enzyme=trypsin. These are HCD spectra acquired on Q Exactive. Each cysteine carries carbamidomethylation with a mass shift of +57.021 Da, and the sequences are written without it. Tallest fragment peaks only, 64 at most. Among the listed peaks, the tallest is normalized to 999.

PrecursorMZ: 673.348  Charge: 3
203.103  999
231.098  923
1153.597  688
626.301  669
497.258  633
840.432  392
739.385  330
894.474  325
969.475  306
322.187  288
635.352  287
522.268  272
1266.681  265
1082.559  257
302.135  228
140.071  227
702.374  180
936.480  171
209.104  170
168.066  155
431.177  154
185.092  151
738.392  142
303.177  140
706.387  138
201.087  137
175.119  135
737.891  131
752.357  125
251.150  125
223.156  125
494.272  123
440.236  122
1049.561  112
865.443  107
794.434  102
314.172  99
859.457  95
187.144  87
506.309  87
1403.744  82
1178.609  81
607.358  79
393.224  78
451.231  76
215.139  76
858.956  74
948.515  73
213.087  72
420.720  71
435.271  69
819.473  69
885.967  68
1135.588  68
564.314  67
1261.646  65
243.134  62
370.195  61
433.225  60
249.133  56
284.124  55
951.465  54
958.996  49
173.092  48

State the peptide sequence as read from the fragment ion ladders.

The neutral mass is 2017.022 Da for the 3+ precursor at m/z 673.348.

y ions read from the C-terminal end; the starting point is water plus a proton (19.018):
y1 175.119: +156.101 = R
y2 303.177: +128.058 = Q
y3 440.236: +137.059 = H
y4 497.258: +57.022 = G
y5 626.301: +129.043 = E
y6 739.385: +113.084 = L/I
y7 840.432: +101.047 = T
y8 969.475: +129.043 = E
y9 1082.559: +113.084 = L/I
y10 1153.597: +71.038 = A
y11 1266.681: +113.084 = L/I
y12 1403.744: +137.063 = H
From: last y ion; to: whole peptide (MH+); difference: 614.29 = an unassigned stretch

b series, read from the N-terminus, beginning at a proton (1.007):
b2 231.098: +230.091 = maybe E + T, or M + V; order not shown
b3 302.135: +71.037 = A
b4 431.177: +129.042 = E
b? 752.357: +321.180 = an unassigned stretch
b? 865.443: +113.086 = L/I
b? 936.480: +71.037 = A
b? 1049.561: +113.081 = L/I
b? 1178.609: +129.048 = E

Across the two ladders, b 431.177 to the complement of y 1403.744: 184.12 = maybe A + L/I; order not shown

What the steps support is [gap 230.091]AE[gap 184.12]HLALETLEGHQR; they leave the rest open. Leu and Ile weigh the same, so both are written L.

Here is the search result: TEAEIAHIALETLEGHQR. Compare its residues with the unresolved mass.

230.091 Da is TE, whose residues add up to 230.090.
184.12 Da is IA, whose residues add up to 184.121.
The peptide's calculated mass is 2017.023 Da.

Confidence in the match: almost certain
Matched peaks: 173.092 (EA-CO internal); 175.119 (y1); 187.144 (TL-CO internal); 201.087 (EA internal); 203.103 (a2); 209.104 (AH internal); 213.087 (b2-H2O); 215.139 (TL internal); 223.156 (HI-CO internal); 231.098 (b2); 243.134 (EI internal); 249.133 (y4 2+); 251.150 (HI internal); 284.124 (b3-H2O); 302.135 (b3); 303.177 (y2); 314.172 (AEI internal); 322.187 (IAH internal); 370.195 (y6 2+); 393.224 (AHIA internal); 420.720 (y7 2+); 431.177 (b4); 433.225 (b8 2+); 435.271 (IAHI internal); 440.236 (y3); 451.231 (EIAH internal); 497.258 (y4); 626.301 (y5); 702.374 (y12 2+); 737.891 (y13 2+); 738.392 (y13 2+ 13C); 739.385 (y6); 752.357 (b7); 794.434 (y14 2+); 840.432 (y7); 858.956 (y15 2+); 859.457 (y15 2+ 13C); 865.443 (b8); 885.967 (y16-NH3 2+); 894.474 (y16 2+); 936.480 (b9); 951.465 (y8-H2O); 958.996 (y17 2+); 969.475 (y8); 1049.561 (b10); 1082.559 (y9); 1135.588 (y10-H2O); 1153.597 (y10); 1178.609 (b11); 1261.646 (b12-H2O); 1266.681 (y11); 1403.744 (y12)